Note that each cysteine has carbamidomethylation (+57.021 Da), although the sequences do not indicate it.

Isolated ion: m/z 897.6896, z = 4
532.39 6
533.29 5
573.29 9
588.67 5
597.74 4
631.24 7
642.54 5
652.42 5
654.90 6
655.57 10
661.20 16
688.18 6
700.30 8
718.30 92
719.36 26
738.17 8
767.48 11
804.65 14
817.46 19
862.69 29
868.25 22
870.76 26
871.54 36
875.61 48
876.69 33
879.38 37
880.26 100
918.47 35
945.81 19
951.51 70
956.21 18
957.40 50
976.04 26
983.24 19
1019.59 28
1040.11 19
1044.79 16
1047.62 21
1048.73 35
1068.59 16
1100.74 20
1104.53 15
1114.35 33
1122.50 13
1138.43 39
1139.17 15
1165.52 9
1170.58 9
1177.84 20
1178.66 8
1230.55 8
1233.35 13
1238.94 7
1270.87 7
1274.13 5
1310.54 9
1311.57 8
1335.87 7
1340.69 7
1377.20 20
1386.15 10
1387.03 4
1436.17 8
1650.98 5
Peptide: MFFLIDK(me)VNAFNQDITALMQGEETVGEEDIR (0.55); or MFFLID(me)KVNAFNQDITALMQGEETVGEEDIR (0.20); or MFFLIDKVNAFNQD(me)ITALMQGEETVGEEDIR (0.05); or something else (0.20)
Species: Homo sapiens; Observed mass: 3586.729 Da
Fragment assignments (first sequence): 718.30 = y6, 1048.73 = b18²⁺, 918.47 = y8, 1114.35 = b19²⁺, 719.36 = y6 13C, 1047.62 = y9, 1377.20 = b24-H2O²⁺, 945.81 = y17²⁺, 983.24 = b17-H2O²⁺, 817.46 = y7, 661.20 = y5, 1104.53 = b9-H2O, 1122.50 = b9, 1233.35 = y11 or y22²⁺, 767.48 = b6, 1386.15 = b24²⁺, 700.30 = y6-H2O, 1436.17 = b25²⁺, 1335.87 = b23²⁺, 1340.69 = b11, 532.39 = y4, 652.42 = b5, 1650.98 = b29²⁺

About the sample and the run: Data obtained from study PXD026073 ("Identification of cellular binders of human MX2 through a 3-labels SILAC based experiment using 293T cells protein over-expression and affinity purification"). The sample was prepared from Homo sapiens. The study searches for cellular proteins that bind the interferon-induced antiviral protein MX2 in human 293T cells. Tagged MX2, MX1, the MX2 R11-13A mutant, GFP or GFP fused to the MX2 amino-terminal domain, or empty vector were over-expressed in cells labelled by 3-plex SILAC, affinity purified, pooled and compared by binding protein ratios. Sample details: strain: 293T; material: cell lysate; extract: streptavidin affinity purification. Enzyme: trypsin. Data were collected on LTQ Orbitrap Velos. Fragments were measured at unit resolution, so match them within 0.5 m/z.